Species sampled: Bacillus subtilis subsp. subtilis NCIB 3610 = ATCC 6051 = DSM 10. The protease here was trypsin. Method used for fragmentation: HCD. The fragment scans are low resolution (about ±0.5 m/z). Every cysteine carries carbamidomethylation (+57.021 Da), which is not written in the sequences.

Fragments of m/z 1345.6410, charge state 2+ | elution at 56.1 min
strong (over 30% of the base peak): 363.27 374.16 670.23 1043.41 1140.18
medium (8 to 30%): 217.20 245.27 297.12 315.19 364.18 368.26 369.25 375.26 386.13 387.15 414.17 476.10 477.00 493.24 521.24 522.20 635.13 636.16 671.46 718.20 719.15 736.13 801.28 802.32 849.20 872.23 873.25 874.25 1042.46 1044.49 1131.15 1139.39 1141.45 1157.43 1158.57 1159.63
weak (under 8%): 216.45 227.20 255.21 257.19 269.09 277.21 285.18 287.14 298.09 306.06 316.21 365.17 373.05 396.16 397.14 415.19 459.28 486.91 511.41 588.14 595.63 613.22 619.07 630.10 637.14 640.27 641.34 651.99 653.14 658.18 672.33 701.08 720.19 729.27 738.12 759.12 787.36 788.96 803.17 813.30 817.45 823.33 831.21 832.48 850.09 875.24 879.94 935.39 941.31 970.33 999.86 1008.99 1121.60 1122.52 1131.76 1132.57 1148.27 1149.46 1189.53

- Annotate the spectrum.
  306.06 -> y(2) | 363.27 -> y(3) | 476.10 -> y(4) | 613.22 -> y(5) | 670.23 -> y(6) | 801.28 -> y(7) | 872.23 -> y(8) | 1042.46 -> y(10) | 1157.43 -> y(11) | 315.19 -> b(4) | 414.17 -> b(5) | 658.18 -> b(7) | 787.36 -> b(8) | 1149.46 -> b(11) | 297.12 -> b(4)-H2O | 396.16 -> b(5)-H2O | 493.24 -> b(6)-H2O | 640.27 -> b(7)-H2O | 287.14 -> a(4) | 386.13 -> a(5) | 1139.39 -> y(11)-H2O or y(21)^2 | 364.18 -> y(3) M+1 | 415.19 -> b(5) M+1 | 477.00 -> y(4) M+1 | 802.32 -> y(7) M+1

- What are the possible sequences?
  EAGGVPFEFNTIGVDDGIAMGHIGMR
How sure: 99%
Other possibilities: n/a

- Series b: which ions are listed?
  b4, b5, b7, b8 and b11.

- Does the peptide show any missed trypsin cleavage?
  Missed sites: 0.